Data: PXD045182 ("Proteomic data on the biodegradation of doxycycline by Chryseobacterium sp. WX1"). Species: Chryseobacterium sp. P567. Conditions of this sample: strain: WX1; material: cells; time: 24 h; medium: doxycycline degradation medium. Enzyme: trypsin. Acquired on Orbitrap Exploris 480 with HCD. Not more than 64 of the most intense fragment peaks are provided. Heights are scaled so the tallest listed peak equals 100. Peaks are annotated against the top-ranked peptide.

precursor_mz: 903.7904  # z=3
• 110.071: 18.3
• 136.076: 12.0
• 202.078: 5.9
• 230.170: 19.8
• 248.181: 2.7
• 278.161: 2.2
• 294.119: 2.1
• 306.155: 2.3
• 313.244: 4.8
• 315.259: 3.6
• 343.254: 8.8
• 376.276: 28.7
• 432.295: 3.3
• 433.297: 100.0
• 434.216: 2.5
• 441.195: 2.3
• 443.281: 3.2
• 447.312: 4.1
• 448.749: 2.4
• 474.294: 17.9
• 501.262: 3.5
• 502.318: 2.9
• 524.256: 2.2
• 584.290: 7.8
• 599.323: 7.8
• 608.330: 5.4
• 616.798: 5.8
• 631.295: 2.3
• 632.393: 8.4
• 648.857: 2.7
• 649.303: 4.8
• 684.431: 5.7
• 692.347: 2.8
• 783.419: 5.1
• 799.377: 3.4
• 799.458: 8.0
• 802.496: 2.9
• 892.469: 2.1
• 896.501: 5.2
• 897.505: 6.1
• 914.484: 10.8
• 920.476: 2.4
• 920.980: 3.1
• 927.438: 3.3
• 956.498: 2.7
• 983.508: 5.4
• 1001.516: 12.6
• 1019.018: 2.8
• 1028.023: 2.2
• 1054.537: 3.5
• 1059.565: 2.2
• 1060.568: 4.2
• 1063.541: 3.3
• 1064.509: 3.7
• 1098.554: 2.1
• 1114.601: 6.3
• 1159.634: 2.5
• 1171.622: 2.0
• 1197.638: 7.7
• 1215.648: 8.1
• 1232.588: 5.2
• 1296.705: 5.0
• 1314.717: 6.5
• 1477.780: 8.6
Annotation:
376.276 y1 +K(tmt)
433.297 y2 +G
584.290 y3 +C(triox)
799.377 y6 +GSA
927.438 y8 +GA
1232.588 y11 +PAH
616.798 y11 2+
343.254 b1 +(tmt)-I
474.294 b2 +M
684.431 b4 +PL
799.458 b5 +D
914.484 b6 +D
1001.516 b7 +S
1114.601 b8 +I
1215.648 b9 +T
1314.717 b10 +V
1477.780 b11 +Y
920.476 b15 2+
1028.023 b18 2+ +AGS
1063.541 b19 2+ +A
983.508 b7-H2O
1197.638 b9-H2O
1296.705 b10-H2O
1019.018 b18-H2O 2+
1054.537 b19-H2O 2+
315.259 a1
306.155 internal-PAH
434.216 internal-PAHGA
441.195 internal-PLDD
110.071 imm H
136.076 imm Y
230.170 whole tag
920.980 b15 2+ isotope
Best hit: (tmt)-IMPLDDSITVYPAHGAGSAC(triox)GK(tmt)
Conf.: probable
Modified residues: a TMT 6/10/11-plex tag on the N-terminus, trioxidation on C20 and a TMT 6/10/11-plex tag on K22 | Elemental formula: C111[13C]8H191N27[15N]2O38S2 | Theoretical neutral mass: 2708.3555 Da | Measured neutral mass: 2708.349 Da | Residues the ladder does not order: P3-L4, P12-H14, G17-S18